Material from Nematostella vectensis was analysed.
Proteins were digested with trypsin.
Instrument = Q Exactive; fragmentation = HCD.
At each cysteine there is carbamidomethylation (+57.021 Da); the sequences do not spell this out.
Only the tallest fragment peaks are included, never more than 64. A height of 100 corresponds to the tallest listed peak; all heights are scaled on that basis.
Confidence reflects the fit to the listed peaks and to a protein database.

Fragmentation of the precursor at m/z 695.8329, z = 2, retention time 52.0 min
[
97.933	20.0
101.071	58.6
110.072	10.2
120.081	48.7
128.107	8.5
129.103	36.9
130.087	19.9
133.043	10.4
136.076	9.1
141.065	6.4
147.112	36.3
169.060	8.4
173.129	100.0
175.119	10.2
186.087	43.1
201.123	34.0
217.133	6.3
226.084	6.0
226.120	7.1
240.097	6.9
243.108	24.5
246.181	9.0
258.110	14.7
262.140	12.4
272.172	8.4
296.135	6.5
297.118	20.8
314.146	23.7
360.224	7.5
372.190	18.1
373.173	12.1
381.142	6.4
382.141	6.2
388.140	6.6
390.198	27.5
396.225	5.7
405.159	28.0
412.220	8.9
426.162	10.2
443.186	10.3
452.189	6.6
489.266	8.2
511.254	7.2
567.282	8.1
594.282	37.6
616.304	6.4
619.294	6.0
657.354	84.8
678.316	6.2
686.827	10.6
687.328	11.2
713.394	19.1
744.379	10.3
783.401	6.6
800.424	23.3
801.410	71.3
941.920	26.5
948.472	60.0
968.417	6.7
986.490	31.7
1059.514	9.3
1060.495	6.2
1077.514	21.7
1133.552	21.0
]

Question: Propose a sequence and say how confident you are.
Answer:
  ANQEFGSPAVQDK, probability 99%

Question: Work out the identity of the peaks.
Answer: 657.354 = y(6), 801.410 = y(8), 948.472 = y(9), 101.071 = Imm-Q, 120.081 = Imm-F, 186.087 = b(2), 594.282 = y(11)-H2O(2+), 129.103 = y(1)-H2O, 147.112 = y(1), 390.198 = y(3), 243.108 = internal NQ, 314.146 = b(3), 1077.514 = y(10), 297.118 = b(3)-NH3, 130.087 = y(1)-NH3, 372.190 = y(3)-H2O, 262.140 = y(2), 373.173 = y(3)-NH3, 687.328 = precursor-NH3(2+), 686.827 = precursor-H2O(2+), 744.379 = y(7), 443.186 = b(4), 426.162 = b(4)-NH3, 1059.514 = y(10)-H2O, 169.060 = b(2)-NH3, 489.266 = y(4), 783.401 = y(8)-H2O, 296.135 = b(3)-H2O, 1060.495 = y(10)-NH3, 396.225 = internal PAVQ

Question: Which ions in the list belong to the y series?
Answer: y1, y2, y3, y4, y6, y7, y8, y9 and y10.

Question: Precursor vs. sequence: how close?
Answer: Error in ppm: -0.9 (calculated m/z 695.8335).

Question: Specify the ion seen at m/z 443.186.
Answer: The ion observed at m/z 443.186 is b(4). It represents the first 4 residues (ANQE), charge 1+.